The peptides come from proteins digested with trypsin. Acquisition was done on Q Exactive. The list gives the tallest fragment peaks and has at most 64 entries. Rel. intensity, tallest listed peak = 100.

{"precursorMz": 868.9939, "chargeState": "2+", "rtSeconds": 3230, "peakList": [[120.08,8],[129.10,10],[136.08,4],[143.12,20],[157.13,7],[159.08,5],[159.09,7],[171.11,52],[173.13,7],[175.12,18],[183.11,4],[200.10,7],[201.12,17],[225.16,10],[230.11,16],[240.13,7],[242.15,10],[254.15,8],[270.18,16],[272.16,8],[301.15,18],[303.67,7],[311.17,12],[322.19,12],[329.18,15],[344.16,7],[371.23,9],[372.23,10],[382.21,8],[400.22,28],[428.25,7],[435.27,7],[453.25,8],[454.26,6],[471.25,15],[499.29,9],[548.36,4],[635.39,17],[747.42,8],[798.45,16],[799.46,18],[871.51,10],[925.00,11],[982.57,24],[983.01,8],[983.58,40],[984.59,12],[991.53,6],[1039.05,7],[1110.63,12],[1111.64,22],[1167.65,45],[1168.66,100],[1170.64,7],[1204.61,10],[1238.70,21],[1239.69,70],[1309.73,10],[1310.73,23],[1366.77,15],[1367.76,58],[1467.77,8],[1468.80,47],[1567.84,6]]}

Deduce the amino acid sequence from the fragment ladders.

The precursor at m/z 868.9939 with charge 2+ has a neutral mass of 1735.973 Da.

y series, read from the C-terminus, starting from water plus a proton (19.018):
y1 175.12: +156.10 = R
y2 322.19: +147.07 = F
y3 435.27: +113.08 = L/I
y4 548.36: +113.09 = L/I
y5 635.39: +87.03 = S
y6 798.45: +163.06 = Y
y8 982.57: +184.12 = possibly A + L/I (order not shown)
y9 1110.63: +128.06 = Q
y10 1167.65: +57.02 = G
y11 1238.70: +71.05 = A
y12 1309.73: +71.03 = A
The gap from the last y ion to the whole peptide (MH+) is 427.25, which corresponds to a gap, not read here

b ladder, starting at 1.007 for a proton, read from the N-terminus:
b2 171.11: +170.10 = possibly A + V, or G + L/I (order not shown)
b3 270.18: +99.07 = V
b4 371.23: +101.05 = T
b5 428.25: +57.02 = G
b6 499.29: +71.04 = A

These steps get as far as [170.10]VTGAAGQ[184.12]YSLLFR, leaving the gaps open. L is written for L/I.

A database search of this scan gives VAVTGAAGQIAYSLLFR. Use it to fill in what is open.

170.10 Da is VA, whose residues add up to 170.106.
184.12 Da is IA, whose residues add up to 184.121.
Whole peptide: calculated 1735.962 Da, measured 1735.973.

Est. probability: 0.99
Labelled peaks:
175.12: y1
322.19: y2
435.27: y3
548.36: y4
635.39: y5
798.45: y6
982.57: y8
1110.63: y9
1167.65: y10
1238.70: y11
1309.73: y12
171.11: b2
270.18: b3
371.23: b4
428.25: b5
499.29: b6
143.12: a2
200.10: int GAA
230.11: int TGA
254.15: int AVT-H2O
272.16: int AVT
301.15: int TGAA
329.18: int AVTG
120.08: immonium F
136.08: immonium Y